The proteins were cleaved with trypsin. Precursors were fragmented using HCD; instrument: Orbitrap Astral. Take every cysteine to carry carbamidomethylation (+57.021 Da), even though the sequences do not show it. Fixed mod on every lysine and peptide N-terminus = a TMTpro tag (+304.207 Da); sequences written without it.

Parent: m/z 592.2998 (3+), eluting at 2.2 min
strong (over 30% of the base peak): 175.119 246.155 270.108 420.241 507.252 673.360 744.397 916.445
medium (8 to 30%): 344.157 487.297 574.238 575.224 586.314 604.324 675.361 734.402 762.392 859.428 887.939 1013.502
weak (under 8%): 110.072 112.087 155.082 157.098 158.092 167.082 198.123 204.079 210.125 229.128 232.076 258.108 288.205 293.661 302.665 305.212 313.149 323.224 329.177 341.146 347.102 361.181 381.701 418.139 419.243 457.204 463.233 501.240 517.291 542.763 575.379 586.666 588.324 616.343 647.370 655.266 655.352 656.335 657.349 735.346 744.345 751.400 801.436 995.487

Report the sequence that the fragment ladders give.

In neutral form, the 3+ precursor at m/z 592.2998 has a mass of 1773.878 Da.

y ladder (C-terminus first), start = water + proton (19.018):
y1 175.119: +156.101 = R
y2 288.205: +113.086 = L/I
y4 487.297: +199.092 = a gap (could be A + Q, in either order)
y5 616.343: +129.046 = E
y6 673.360: +57.017 = G
y7 744.397: +71.037 = A
y8 859.428: +115.031 = D
y9 916.445: +57.017 = G
y10 1013.502: +97.057 = P
Delta (MH+ - last y): 761.38 = a gap (residues unknown)

b-ion ladder, read starting at the N-terminus, from a single proton (1.007):
b1 420.241: +419.234 = D with the terminal +304.21
b2 517.291: +97.050 = P
b3 604.324: +87.033 = S
b4 675.361: +71.037 = A
b5 762.392: +87.031 = S

What the steps support is DPSASPGDAGE[gap 199.092]LR; they leave the rest open. L stands for leucine or isoleucine, which have the same mass.

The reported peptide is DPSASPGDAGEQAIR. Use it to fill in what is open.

199.092 Da is QA, whose residues add up to 199.096.
Total: 1773.882 Da calculated, 1773.878 Da from the precursor.

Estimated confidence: almost certain
Fragment matches: 175.119: y1, 288.205: y2, 487.297: y4, 616.343: y5, 673.360: y6, 744.397: y7, 859.428: y8, 916.445: y9, 1013.502: y10, 507.252: y10++, 420.241: b1, 517.291: b2, 604.324: b3, 675.361: b4, 762.392: b5, 158.092: y1-NH3, 655.352: y6-H2O, 656.335: y6-NH3, 995.487: y10-H2O, 586.314: b3-H2O, 657.349: b4-H2O, 647.370: a4, 734.402: a5, 887.939: p++, 155.082: internal PG, 258.108: internal EQ, 270.108: internal PGD, 313.149: internal ASPG, 341.146: internal PGDA, 112.087: immonium R-NH3, 305.212: cleaved tag